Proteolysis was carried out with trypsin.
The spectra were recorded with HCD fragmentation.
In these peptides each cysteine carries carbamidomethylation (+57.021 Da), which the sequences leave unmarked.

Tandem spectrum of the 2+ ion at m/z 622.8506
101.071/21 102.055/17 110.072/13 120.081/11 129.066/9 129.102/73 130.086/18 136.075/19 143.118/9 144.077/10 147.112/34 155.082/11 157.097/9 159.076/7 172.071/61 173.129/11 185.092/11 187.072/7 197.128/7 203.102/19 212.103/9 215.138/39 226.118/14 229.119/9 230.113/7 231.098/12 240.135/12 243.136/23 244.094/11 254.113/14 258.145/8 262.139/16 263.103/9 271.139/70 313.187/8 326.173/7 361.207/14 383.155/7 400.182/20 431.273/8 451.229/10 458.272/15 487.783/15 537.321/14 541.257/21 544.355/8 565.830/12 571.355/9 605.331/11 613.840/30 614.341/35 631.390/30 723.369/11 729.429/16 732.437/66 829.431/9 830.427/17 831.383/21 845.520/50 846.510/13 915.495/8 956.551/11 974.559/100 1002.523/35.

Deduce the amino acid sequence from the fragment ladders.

The precursor at m/z 622.8506 with charge 2+ has a neutral mass of 1243.687 Da.

Reading the y ions from the C-terminus, with water plus a proton (19.018) as the start:
y1 147.112: +128.094 = K
y3 431.273: +284.161 = a gap that could be Q + R
y4 544.355: +113.082 = L/I
y5 631.390: +87.035 = S
y6 732.437: +101.047 = T
y7 845.520: +113.083 = L/I
y8 974.559: +129.039 = E
Difference between MH+ and the last y ion: 270.13 = a gap that could be N + R

b series, N-terminal residue first, counted from a proton (1.007):
b2 172.071: +171.064 = a gap that could be G + N
b3 271.139: +99.068 = V
b4 400.182: +129.043 = E

Combined: (171.064 Da)VELTSL(284.161 Da)K. These steps give only the mass of each gap. Leu and Ile weigh the same, so both are written L.

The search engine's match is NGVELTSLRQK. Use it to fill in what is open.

NG accounts for the 171.064 gap (calc. 171.064).
RQ accounts for the 284.161 gap (calc. 284.160).
Whole peptide: calculated 1243.688 Da, measured 1243.687.

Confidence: very high
Annotation:
101.07  imm Q
102.06  imm E
129.10  y1-H2O
130.09  y1-NH3
144.08  a2
147.11  y1
157.10  GV internal
172.07  b2
197.13  LT-H2O internal
215.14  LT internal
229.12  VE internal
243.14  EL internal
254.11  b3-NH3
258.15  y2-NH3
271.14  b3
383.16  b4-NH3
400.18  b4
431.27  y3
458.27  TSLR internal
487.78  y8++
537.32  y9++
544.36  y4
565.83  y10++
613.84  parent-H2O++
614.34  parent-NH3++
631.39  y5
732.44  y6
845.52  y7
956.55  y8-H2O
974.56  y8